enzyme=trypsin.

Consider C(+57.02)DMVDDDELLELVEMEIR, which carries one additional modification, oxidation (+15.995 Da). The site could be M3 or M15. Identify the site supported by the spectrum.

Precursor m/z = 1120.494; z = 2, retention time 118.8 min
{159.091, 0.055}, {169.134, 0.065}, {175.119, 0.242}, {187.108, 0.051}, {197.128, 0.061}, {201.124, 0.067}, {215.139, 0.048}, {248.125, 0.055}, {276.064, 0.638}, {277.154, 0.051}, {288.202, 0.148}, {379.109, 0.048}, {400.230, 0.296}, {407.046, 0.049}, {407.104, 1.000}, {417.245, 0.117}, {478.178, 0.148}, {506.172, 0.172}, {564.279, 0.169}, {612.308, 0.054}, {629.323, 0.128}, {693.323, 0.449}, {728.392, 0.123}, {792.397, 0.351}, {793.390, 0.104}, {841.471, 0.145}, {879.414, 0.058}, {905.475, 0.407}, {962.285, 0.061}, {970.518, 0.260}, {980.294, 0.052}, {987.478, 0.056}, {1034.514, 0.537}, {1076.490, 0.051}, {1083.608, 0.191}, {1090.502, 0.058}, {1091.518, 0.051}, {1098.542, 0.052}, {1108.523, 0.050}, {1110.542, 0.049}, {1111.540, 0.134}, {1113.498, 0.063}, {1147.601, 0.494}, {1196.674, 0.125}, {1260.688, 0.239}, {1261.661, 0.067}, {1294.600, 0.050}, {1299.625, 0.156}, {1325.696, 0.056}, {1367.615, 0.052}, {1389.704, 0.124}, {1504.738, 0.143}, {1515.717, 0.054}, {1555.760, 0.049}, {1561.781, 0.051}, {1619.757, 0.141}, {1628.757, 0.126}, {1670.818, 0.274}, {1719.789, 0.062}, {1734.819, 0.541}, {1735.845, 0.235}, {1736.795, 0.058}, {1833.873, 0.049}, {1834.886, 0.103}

It is on M15, making the peptide C(+57.02)DMVDDDELLELVEM(+15.99)EIR. The evidence from b3 at 407.104, y8 at 1034.514 and y14 at 1734.819 fits M15 and not M3.

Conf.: 99%
Labelled peaks:
y1: 175.119
y2: 288.202
y3: 417.245
y4: 564.279
y5: 693.323
y6: 792.397
y7: 905.475
y8: 1034.514
y9: 1147.601
y10: 1260.688
y12: 1504.738
y14: 1734.819
y15: 1833.873
b2: 276.064
b3: 407.104
b4: 506.172
b8: 980.294
y5-CH4SO: 629.323
y6-CH4SO: 728.392
y7-CH4SO: 841.471
y8-CH4SO: 970.518
y9-CH4SO: 1083.608
y14-CH4SO: 1670.818
b8-H2O: 962.285
a3: 379.109
a4: 478.178
y15 isotope: 1834.886